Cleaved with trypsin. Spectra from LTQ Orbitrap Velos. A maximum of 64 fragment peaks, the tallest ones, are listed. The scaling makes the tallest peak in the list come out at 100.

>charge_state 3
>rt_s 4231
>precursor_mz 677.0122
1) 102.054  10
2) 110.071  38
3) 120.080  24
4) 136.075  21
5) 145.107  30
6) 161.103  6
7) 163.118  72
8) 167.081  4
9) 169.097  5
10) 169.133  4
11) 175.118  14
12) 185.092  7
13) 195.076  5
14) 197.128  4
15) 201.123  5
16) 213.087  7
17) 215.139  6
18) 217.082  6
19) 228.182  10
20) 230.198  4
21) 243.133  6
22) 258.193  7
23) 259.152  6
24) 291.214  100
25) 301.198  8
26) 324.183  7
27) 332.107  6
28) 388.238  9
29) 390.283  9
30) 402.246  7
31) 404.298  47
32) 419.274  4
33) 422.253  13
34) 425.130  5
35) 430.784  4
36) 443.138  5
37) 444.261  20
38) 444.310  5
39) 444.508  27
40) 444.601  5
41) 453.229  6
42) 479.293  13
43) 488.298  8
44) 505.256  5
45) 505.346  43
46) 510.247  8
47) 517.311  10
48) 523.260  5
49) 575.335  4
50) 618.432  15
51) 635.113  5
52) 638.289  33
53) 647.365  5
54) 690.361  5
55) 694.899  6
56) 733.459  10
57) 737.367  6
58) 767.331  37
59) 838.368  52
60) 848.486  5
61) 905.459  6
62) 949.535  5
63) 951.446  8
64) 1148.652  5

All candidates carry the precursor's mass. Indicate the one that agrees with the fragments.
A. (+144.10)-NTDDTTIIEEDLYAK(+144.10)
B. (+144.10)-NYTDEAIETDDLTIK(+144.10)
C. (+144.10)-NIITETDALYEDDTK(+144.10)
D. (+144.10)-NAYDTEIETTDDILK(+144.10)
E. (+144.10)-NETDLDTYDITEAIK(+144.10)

B, namely (+144.10)-NYTDEAIETDDLTIK(+144.10). Counting the matched b and y ions gives 2 for A, 13 for B, 2 for C, 7 for D and 3 for E.

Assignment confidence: confident, 99%
Peaks accounted for: y1 291.214 | y2 404.298 | y3 505.346 | y4 618.432 | y5 733.459 | y6 848.486 | y7 949.535 | b1 259.152 | b3 523.260 | b4 638.289 | b5 767.331 | b6 838.368 | b7 951.446 | b3-H2O 505.256 | int LT-H2O 197.128 | int LT 215.139 | int TD 217.082 | int IE 243.133 | int TDD 332.107 | immonium E 102.054 | immonium Y 136.075 | cleaved tag 145.107